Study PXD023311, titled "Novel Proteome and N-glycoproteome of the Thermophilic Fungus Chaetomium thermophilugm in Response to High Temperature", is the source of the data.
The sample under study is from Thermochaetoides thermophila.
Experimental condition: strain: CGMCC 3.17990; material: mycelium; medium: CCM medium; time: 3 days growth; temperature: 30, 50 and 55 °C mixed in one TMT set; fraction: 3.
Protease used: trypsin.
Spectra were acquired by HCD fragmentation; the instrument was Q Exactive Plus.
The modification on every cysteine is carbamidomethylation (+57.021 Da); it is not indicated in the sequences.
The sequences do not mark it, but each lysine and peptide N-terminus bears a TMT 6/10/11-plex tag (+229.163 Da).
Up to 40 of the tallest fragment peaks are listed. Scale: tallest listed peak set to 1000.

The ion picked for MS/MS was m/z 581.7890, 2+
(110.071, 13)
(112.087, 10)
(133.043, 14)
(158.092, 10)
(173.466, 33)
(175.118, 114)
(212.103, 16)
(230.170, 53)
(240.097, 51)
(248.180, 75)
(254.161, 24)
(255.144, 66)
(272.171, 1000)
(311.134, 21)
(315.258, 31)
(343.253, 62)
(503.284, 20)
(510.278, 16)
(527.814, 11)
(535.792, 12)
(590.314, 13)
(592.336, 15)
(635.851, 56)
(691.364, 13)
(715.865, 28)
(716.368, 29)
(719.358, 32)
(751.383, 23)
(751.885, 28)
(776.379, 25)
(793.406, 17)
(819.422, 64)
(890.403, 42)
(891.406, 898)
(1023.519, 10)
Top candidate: ICSEGDPR
Certainty: very high, 99%
Modifications: only the fixed ones; Theoretical neutral mass: 1161.5651 Da; Error: -1.4 ppm; Backbone bonds with an ion: 7 of 7; Species: Chaetomium thermophilum; Order not fixed by the main ion series: none
Ions assigned: 112.087 = imm(R-NH3), 133.043 = imm(C(cam)), 158.092 = y1-NH3, 175.118 = y1, 230.170 = intact tag, 254.161 = y2-H2O, 255.144 = y2-NH3, 272.171 = y2, 315.258 = a1, 343.253 = b1, 503.284 = b2, 590.314 = b3, 691.364 = a4, 719.358 = b4, 776.379 = b5, 891.406 = b6